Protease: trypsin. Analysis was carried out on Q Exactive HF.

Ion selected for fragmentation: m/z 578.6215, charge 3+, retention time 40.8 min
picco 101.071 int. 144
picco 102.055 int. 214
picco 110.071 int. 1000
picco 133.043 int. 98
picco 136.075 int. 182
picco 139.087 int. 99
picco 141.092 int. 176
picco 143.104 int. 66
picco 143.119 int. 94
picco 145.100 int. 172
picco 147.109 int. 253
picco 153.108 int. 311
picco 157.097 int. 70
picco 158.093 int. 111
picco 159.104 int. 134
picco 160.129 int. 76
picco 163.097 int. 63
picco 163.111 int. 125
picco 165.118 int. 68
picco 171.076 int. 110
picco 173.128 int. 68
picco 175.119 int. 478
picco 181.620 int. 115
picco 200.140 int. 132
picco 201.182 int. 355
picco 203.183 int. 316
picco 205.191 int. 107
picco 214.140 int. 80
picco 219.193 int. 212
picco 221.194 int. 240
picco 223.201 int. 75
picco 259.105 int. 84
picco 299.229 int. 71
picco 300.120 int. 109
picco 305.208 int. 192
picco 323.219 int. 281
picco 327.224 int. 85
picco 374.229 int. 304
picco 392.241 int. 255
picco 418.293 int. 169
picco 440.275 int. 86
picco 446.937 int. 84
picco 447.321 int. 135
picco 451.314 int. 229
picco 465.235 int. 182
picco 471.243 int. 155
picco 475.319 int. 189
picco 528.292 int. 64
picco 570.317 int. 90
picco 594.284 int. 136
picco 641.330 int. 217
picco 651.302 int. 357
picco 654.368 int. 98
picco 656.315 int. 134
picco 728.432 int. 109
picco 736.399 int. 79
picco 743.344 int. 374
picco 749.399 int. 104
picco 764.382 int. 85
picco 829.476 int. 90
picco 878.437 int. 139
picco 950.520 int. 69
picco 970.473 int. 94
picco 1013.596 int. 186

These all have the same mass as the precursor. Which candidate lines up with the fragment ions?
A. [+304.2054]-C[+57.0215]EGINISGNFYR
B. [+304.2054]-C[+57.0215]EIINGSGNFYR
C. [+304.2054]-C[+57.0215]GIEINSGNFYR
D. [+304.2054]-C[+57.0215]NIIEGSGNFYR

Choice A, [+304.2054]-C[+57.0215]EGINISGNFYR.

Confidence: very strong
Ions assigned:
  175.12 y1
  656.32 y5
  743.34 y6
  970.47 y8
  465.24 b1
  594.28 b2
  651.30 b3
  764.38 b4
  878.44 b5
  158.09 y1-NH3
  736.40 a4
  259.11 int. SGN
  102.06 Imm-E
  133.04 Imm-C(cam)
  136.08 Imm-Y